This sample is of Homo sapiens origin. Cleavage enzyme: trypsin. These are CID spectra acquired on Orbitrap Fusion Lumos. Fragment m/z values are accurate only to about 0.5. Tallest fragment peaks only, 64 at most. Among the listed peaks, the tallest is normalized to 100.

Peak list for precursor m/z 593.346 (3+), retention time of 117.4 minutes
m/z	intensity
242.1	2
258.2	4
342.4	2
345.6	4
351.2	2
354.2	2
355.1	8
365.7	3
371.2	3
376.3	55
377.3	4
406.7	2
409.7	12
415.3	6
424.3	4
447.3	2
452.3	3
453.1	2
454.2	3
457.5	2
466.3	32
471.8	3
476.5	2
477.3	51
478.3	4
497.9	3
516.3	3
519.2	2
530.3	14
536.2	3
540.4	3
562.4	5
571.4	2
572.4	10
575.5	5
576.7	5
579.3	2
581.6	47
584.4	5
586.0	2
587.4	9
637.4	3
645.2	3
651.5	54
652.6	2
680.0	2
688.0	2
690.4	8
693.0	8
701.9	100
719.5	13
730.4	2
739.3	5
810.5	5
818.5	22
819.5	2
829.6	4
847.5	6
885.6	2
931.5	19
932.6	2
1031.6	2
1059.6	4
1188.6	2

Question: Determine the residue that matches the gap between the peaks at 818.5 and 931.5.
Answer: The distance between the peaks is 113.0, which fits the residue mass of leucine or isoleucine (L/I), 113.1.

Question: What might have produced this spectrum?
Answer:
- [TMT6plex]-QGFQQLQELTK[TMT6plex] (99%)

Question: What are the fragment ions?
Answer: 376.3 [y1+] | 377.3 [y1+ M+1] | 409.7 [b5++] | 415.3 [b2+] | 424.3 [y5++] | 466.3 [b6++] | 477.3 [y2+] | 478.3 [y2+ M+1] | 530.3 [b7++] | 562.4 [b3+] | 572.4 [y3-H2O+] | 587.4 [precursor-H2O+++] | 651.5 [b9++] | 690.4 [b4+] | 701.9 [b10++] | 719.5 [y4+] | 818.5 [b5+] | 819.5 [b5+ M+1] | 829.6 [y5-H2O+] | 847.5 [y5+] | 931.5 [b6+] | 932.6 [b6+ M+1] | 1059.6 [b7+] | 1188.6 [b8+]

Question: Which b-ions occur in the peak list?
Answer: b2, b3, b4, b5, b6, b7, b8, b9 and b10.

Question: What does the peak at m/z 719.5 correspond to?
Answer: The peak at m/z 719.5 is the ion y4+, which here means the last 4 residues (ELTK), charge 1+.